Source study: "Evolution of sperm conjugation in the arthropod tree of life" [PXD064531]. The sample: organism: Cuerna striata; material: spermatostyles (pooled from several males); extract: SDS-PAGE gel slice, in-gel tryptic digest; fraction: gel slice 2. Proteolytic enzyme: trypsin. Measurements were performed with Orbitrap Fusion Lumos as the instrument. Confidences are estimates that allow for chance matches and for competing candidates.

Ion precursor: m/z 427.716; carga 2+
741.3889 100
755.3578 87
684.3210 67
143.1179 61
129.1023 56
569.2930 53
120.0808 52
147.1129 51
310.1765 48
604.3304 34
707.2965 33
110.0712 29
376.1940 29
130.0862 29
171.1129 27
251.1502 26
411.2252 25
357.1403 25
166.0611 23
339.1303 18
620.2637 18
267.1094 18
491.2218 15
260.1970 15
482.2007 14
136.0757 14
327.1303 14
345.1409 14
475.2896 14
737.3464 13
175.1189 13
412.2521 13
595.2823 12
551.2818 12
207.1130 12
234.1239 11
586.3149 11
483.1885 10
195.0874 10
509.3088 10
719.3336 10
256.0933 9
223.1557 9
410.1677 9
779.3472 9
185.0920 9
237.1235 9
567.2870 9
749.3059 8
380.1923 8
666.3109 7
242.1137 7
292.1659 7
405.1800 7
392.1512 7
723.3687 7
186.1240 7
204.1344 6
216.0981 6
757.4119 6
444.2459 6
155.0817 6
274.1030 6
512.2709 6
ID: VADGTTYK - high, 99%
Modifications: none
Monoisotopic mass: 853.4181 Da
Protein: Protein FAM154B (g.17427, A0A1B6FNK7)
Protein positions: 53-60
Residues the ladder does not order: none
Ion assignments:
* 147.11 = y1
* 310.18 = y2
* 411.23 = y3
* 512.27 = y4
* 569.29 = y5
* 684.32 = y6
* 755.36 = y7
* 171.11 = b2
* 129.10 = y1-H2O
* 130.09 = y1-NH3
* 292.17 = y2-H2O
* 551.28 = y5-H2O
* 666.31 = y6-H2O
* 737.35 = y7-H2O
* 143.12 = a2
* 256.09 = DGT-H2O internal
* 274.10 = DGT internal
* 345.14 = ADGT internal
* 136.08 = Y immonium